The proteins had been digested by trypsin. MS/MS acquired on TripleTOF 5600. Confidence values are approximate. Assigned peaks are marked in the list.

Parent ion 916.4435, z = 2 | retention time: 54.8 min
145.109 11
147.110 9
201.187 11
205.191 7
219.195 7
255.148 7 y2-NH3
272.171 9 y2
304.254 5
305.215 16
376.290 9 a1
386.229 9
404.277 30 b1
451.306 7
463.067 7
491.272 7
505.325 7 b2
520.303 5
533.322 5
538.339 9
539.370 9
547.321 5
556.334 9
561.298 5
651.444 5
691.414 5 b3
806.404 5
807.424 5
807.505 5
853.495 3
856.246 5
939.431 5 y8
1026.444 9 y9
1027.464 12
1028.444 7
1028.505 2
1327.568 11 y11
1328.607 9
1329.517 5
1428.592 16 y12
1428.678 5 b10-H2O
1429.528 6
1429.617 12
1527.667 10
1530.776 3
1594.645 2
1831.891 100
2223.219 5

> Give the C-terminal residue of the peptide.
Arginine (R).

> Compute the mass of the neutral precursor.
Applying (m/z − 1.00728) × 2 yields 1830.872 Da.

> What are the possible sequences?
[+304.2054]-VTWDSSFC[+45.9877]AVNPR (99%)